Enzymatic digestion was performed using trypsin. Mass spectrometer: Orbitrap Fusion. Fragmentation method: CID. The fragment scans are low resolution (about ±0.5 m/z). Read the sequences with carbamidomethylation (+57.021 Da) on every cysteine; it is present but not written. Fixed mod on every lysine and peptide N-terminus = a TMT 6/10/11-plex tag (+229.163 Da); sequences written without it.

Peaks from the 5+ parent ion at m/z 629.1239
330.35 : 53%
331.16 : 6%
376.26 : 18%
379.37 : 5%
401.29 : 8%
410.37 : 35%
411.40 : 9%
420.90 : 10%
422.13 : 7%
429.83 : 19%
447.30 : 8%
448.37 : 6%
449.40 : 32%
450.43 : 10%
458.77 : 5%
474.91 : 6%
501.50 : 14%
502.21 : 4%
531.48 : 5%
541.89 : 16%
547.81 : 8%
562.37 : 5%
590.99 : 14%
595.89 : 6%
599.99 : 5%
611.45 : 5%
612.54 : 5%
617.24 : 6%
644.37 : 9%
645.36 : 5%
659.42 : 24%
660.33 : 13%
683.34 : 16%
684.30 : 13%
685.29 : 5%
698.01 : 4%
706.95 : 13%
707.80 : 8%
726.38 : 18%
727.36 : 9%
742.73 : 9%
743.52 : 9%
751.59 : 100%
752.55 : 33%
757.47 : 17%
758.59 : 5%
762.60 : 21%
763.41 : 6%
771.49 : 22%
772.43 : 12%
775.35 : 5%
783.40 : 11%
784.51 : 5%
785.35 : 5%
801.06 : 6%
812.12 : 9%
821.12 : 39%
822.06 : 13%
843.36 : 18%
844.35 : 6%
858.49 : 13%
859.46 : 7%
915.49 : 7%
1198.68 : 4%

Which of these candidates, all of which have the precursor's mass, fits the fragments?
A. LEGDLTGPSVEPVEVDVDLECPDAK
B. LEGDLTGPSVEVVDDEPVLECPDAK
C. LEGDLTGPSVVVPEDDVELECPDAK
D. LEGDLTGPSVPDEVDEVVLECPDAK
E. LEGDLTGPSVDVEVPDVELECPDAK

LEGDLTGPSVDVEVPDVELECPDAK, option E. b and y ions matched: 14 for A, 14 for B, 15 for C, 14 for D and 17 for E.

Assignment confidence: very high, 99%
Annotation:
330.35	y4++
376.26	y1
410.37	y5++
447.30	y2
474.91	y6++
531.48	y7++
562.37	y3
595.89	y8++
644.37	b4
659.42	y4
660.33	y4 isotope
698.01	b12-H2O++
706.95	b12++
751.59	y11++
757.47	b5
758.59	b5 isotope
762.60	b13-H2O++
771.49	b13++
801.06	y12++
812.12	b14-H2O++
821.12	b14++
858.49	b6
859.46	b6 isotope
915.49	b7
1198.68	b10